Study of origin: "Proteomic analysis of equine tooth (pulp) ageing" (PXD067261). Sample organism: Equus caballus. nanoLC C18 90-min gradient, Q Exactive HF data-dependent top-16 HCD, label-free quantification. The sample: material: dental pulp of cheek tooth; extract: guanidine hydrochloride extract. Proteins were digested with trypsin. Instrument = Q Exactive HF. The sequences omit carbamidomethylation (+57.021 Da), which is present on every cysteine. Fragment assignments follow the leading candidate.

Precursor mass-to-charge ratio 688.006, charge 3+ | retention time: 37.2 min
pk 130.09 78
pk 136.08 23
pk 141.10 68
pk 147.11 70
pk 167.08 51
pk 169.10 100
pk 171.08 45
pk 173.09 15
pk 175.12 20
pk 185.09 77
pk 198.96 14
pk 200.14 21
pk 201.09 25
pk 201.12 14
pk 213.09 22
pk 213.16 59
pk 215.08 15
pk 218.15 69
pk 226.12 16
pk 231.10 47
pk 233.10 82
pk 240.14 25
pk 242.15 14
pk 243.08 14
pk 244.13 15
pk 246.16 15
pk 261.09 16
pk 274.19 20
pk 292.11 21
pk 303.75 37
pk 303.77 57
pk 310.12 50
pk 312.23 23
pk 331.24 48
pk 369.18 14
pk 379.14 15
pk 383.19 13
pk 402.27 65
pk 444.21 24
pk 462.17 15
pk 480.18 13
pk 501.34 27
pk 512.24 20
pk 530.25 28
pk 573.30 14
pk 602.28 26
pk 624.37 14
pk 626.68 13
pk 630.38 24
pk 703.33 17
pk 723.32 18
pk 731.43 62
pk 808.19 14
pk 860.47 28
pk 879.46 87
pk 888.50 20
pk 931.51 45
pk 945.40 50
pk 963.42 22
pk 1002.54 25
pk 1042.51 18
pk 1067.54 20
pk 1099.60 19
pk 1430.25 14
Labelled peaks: 130.09 (y1-NH3), 147.11 (y1), 200.14 (y2-H2O), 201.12 (y2-NH3), 218.15 (y2), 233.10 (a2), 240.14 (int. APA), 243.08 (b2-H2O), 261.09 (b2), 331.24 (y3), 369.18 (int. EAPA), 402.27 (y4), 444.21 (int. AKDE), 501.34 (y5), 630.38 (y6), 731.43 (y7), 860.47 (y8), 931.51 (y9), 945.40 (b9-H2O), 963.42 (b9), 1002.54 (y10), 1099.60 (y11)
Top hit: EMTSAKDEAPAAETEVALAK (confidence 99%)
PTMs: none
Molecular formula: C86H144N22O34S
Theoretical neutral mass: 2060.9936 Da
Backbone bonds with an ion: 12 of 19
Protein match: Microtubule-associated protein (MAP4, A0A3Q2LJQ0)
Residues: 255-274
Species: Equus caballus
Precursor neutral mass: 2060.996 Da